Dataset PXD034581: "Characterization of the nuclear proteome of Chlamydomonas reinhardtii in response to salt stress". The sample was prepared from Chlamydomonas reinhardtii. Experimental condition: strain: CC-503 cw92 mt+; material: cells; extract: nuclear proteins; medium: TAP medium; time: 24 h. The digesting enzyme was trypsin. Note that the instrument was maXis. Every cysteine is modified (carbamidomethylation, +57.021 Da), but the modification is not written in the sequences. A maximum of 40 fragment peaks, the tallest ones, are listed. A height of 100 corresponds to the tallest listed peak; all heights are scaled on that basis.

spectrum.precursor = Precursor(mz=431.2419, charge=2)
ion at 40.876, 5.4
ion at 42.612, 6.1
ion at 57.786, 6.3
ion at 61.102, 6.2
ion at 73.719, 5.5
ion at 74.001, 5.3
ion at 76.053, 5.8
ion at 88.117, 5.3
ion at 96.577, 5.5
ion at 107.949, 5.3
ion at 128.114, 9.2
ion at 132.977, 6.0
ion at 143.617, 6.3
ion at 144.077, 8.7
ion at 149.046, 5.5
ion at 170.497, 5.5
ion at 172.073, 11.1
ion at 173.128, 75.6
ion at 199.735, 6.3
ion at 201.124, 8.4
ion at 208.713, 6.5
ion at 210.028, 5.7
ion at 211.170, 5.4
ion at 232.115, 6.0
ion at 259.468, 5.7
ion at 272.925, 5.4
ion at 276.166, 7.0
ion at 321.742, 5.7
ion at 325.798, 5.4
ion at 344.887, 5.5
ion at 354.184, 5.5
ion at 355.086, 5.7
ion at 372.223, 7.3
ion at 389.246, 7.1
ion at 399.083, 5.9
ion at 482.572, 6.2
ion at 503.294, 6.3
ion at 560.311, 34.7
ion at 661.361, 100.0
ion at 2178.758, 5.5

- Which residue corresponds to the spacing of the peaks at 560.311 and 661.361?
  The two peaks differ by 101.050; this matches threonine (T), residue mass 101.048.

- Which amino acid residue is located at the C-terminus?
  Arginine, written R.

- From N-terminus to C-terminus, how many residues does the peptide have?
  8 residues in total.

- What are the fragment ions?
  276.17 → y_2
389.25 → y_3
503.29 → y_4
560.31 → y_5
661.36 → y_6
201.12 → b_2
372.22 → y_3-NH3
173.13 → a_2
144.08 → int GN-CO
172.07 → int GN

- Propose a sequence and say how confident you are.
  #1 SITGNLTR | 99%

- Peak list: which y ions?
  y2, y3, y4, y5 and y6.